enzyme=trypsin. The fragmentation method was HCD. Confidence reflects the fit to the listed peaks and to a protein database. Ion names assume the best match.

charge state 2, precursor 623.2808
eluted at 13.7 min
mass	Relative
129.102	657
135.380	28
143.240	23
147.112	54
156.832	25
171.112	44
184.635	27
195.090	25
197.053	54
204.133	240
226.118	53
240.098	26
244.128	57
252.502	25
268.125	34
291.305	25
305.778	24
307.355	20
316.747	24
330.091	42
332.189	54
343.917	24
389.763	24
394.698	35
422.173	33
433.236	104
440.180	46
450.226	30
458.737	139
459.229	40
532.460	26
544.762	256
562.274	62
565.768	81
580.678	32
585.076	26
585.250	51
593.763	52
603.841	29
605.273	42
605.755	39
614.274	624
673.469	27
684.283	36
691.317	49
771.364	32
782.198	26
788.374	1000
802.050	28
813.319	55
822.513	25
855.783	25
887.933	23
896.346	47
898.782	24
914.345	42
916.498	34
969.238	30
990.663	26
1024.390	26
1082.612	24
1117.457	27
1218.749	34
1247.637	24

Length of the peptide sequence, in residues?
Length: 11 residues.

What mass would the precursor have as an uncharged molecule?
Take the m/z, subtract 1.00728, multiply what remains by 2, and you get 1244.547 Da.

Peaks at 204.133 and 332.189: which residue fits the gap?
Here the gap is 128.056, a match for glutamine (Q) with its residue mass of 128.059.

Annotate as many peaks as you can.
[(147.112, "y1 +K"), (204.133, "y2 +G"), (332.189, "y3 +Q"), (433.236, "y4 +T"), (562.274, "y5 +E"), (691.317, "y6 +E"), (788.374, "y7 +P"), (394.698, "y7^2"), (458.737, "y8^2 +K"), (544.762, "y10^2 +GD"), (330.091, "b3 +[Acetyl]-DGD"), (684.283, "b6 +KPE"), (813.319, "b7 +E"), (129.102, "y1-18"), (450.226, "y8-17^2"), (197.053, "b2-18"), (440.180, "b4-18"), (896.346, "b8-18"), (614.274, "prec-18^2"), (244.128, "internal DK"), (585.250, "internal PEETQ")]

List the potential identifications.
1) [Acetyl]-DGDKPEETQGK (0.99)

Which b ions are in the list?
b3, b6 and b7.

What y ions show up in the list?
y1, y2, y3, y4, y5, y6, y7, y8 and y10.

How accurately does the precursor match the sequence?
Theory gives m/z 623.2833; the error is then -4.0 ppm.